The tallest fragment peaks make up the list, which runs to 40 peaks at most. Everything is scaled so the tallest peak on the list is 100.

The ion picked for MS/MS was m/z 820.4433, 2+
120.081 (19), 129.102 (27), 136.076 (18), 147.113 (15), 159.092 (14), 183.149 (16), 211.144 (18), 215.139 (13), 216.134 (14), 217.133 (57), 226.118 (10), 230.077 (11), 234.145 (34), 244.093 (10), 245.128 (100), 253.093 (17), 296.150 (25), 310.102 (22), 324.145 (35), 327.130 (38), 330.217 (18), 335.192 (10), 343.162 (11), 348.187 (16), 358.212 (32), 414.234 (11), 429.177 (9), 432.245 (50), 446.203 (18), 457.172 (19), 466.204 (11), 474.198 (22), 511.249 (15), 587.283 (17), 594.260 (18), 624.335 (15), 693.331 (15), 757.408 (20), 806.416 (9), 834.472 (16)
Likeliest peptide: VNHDQVLPILYNSK
Probability: 0.99
Mods: none
Formula: C74H118N20O22
Calculated monoisotopic mass: 1638.8730 Da
Intensity explained: 27%
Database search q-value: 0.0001
Source protein: Actin cytoskeleton-regulatory complex protein END3 (END3, P39013)
Residues: 26-39
Taxon: Saccharomyces cerevisiae
Stretches of unproven order: V1-D4, P8-I9
Peak labels: {"y1-H2O": 129.102, "imm(Y)": 136.076, "y1": 147.113, "y2-H2O": 216.134, "y2": 234.145, "int(DQV)": 343.162, "y3": 348.187, "b4": 466.204, "y4": 511.249, "b5": 594.260, "y5": 624.335, "b6": 693.331, "b7": 806.416, "y7": 834.472}

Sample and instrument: Sample: Saccharomyces cerevisiae. Conditions of this sample: medium: YPD. The digestion used trypsin. MS instrument: Q Exactive HF.